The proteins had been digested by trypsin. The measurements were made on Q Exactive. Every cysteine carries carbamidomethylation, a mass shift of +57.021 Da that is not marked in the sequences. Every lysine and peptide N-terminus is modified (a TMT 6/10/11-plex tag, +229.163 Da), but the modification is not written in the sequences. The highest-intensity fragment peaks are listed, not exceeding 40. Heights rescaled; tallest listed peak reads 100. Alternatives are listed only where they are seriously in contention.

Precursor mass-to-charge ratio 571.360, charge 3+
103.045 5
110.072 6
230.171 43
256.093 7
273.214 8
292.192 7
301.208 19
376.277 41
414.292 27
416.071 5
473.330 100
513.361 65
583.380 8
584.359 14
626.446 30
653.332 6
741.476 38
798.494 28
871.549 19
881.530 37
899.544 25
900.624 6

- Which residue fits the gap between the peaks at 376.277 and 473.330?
  Here the gap is 97.053, a match for proline (P) with its residue mass of 97.053.

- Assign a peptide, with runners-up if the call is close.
  * ALVLN[Deamidated]GTLVQPK	0.99

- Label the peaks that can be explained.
  - y1, 376.277
- y2, 473.330
- b1, 301.208
- b2, 414.292
- b3, 513.361
- b4, 626.446
- b5, 741.476
- b6, 798.494
- b7, 899.544
- y3-H2O, 583.380
- y3-NH3, 584.359
- b7-H2O, 881.530
- a1, 273.214
- a7, 871.549
- intact tag, 230.171

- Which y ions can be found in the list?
  y1 and y2.

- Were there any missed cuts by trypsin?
  Count: 0.

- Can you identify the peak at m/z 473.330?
  Identity of m/z 473.330: y2 - the last 2 residues (PK), charge 1+.